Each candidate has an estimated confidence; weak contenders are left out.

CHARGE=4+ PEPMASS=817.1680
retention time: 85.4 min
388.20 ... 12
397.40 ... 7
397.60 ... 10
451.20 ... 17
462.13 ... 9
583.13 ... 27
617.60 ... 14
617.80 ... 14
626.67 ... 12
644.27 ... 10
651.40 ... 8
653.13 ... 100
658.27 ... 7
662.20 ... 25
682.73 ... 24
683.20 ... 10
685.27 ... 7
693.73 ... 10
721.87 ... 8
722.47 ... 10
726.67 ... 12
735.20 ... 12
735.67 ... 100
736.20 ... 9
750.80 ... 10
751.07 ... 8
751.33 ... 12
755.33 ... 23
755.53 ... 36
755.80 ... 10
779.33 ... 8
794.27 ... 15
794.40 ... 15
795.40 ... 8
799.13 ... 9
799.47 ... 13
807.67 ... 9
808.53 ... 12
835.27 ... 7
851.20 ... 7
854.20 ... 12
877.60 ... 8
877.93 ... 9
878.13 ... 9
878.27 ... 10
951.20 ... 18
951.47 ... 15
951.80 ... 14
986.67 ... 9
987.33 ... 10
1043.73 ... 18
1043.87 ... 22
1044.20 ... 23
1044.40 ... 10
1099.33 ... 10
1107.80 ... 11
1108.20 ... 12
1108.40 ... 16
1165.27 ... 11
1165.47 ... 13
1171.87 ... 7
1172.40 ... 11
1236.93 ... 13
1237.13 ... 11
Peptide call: [TMTpro]-FNK[Succinyl]EQQNAFYEILHLPNLTEEQR, 0.85
Chemical formula: C140[13C]7H222N36[15N]2O46
Mass error: +1.6 ppm
Share of listed intensity explained: 18%
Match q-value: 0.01
Source protein: Immunoglobulin G-binding protein A (spa, P38507)
Location: 274-296
Observed mass: 3264.643 Da
Ions assigned: 662.20 is y5, 682.73 is b8 2+, 1044.20 is y17 2+, 1108.40 is y18 2+, 794.27 is b3, 951.47 is y15 2+, 1172.40 is y19 2+, 644.27 is y5-H2O, 878.27 is y14 2+, 987.33 is y16 2+, 1099.33 is y9 or y18-H2O 2+, 658.27 is y16 3+

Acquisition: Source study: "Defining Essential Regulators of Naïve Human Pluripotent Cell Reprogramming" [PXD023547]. The sample was obtained from Homo sapiens. The sample: material: pluripotent stem cell chromatin; extract: anti-PCGF3+5 chromatin immunoprecipitation (RIME). The enzyme used for digestion was trypsin. Instrument: Orbitrap Fusion Lumos; fragmentation: CID. Fragment tolerance: 0.5 m/z.